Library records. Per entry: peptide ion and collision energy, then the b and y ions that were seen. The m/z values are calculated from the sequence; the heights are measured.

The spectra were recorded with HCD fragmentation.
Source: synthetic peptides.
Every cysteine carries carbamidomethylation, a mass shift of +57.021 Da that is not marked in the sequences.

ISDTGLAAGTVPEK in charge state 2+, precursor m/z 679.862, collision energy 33
'147.113','15'(y1) '201.123','13'(b2) '276.155','6'(y2) '316.150','6'(b3)
'373.208','100'(y3) '417.198','4'(b4) '472.277','11'(y4) '474.219','11'(b5)
'573.324','3'(y5) '587.304','3'(b6) '630.346','23'(y6) '658.341','3'(b7)
'701.383','28'(y7) '729.378','1'(b8) '772.420','40'(y8) '786.399','1'(b9)
'885.504','9'(y9) '942.525','24'(y10) '1043.573','11'(y11) '1158.600','15'(y12)
'1245.632','20'(y13)

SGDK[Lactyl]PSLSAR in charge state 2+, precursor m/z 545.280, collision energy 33
'145.061','3'(b2) '175.119','5'(y1) '246.156','1'(y2) '260.088','5'(b3)
'315.682','3'(y6²⁺) '333.188','5'(y3) '415.740','6'(y7²⁺) '446.272','2'(y4)
'460.204','5'(b4) '473.254','1'(y8²⁺) '501.764','1'(y9²⁺) '533.304','8'(y5)
'557.257','1'(b5) '630.357','100'(y6) '830.473','5'(y7) '945.500','2'(y8)
'1002.521','1'(y9)

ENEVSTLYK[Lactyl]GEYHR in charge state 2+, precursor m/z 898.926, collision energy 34
'175.119','32'(y1) '244.093','28'(b2) '312.178','10'(y2) '373.135','40'(b3)
'472.204','5'(b4) '475.241','18'(y3) '604.284','4'(y4) '661.305','51'(y5)
'663.328','4'(y10²⁺) '834.405','3'(y13²⁺) '861.421','34'(y6) '1024.485','69'(y7)
'1137.569','34'(y8) '1238.616','39'(y9) '1325.648','100'(y10) '1424.717','19'(y11)
'1553.759','4'(y12)

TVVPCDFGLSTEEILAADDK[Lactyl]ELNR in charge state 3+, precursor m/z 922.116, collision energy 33
'175.119','17'(y1) '201.123','76'(b2) '289.162','17'(y2) '300.192','19'(b3)
'402.246','15'(y3) '516.751','3'(y8²⁺) '531.289','15'(y4) '731.405','32'(y5)
'846.432','36'(y6) '876.392','6'(b8) '961.458','62'(y7) '973.489','2'(y17²⁺)
'1032.496','93'(y8) '1103.533','100'(y9) '1104.537','30'(y19²⁺) '1216.617','56'(y10)
'1329.701','10'(y11) '1458.743','4'(y12)